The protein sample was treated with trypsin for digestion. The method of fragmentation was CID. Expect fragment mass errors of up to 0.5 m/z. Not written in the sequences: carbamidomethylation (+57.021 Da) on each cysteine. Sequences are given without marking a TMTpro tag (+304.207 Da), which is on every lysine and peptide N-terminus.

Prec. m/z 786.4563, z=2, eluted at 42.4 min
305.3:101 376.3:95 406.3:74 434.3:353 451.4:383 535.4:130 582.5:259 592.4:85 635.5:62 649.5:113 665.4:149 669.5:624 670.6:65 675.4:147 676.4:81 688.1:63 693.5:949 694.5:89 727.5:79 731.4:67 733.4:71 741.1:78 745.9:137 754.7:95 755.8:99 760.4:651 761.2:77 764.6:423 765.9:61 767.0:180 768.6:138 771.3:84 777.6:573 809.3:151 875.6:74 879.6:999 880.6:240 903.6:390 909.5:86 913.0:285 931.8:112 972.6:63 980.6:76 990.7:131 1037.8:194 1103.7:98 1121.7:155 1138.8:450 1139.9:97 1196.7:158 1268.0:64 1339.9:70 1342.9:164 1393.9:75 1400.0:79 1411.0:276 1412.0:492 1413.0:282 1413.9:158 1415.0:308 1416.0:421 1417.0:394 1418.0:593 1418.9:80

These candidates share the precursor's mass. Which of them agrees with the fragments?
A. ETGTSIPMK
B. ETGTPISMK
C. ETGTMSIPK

ETGTPISMK, labeled B.

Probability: 99%
Marked peaks:
ion	m/z
y1	451.4
y2	582.5
y3	669.5
y5	879.6
y6	980.6
y7	1037.8
y8	1138.8
b1	434.3
b2	535.4
b3	592.4
b4	693.5
b6	903.6
b7	990.7
b8	1121.7
b4-H2O	675.4
b7-H2O	972.6
b8-H2O	1103.7
a1	406.3
a6	875.6
prec-H2O²⁺	777.6
y3+i	670.6
b4-H2O+i	676.4
b4+i	694.5
y5+i	880.6
y8+i	1139.9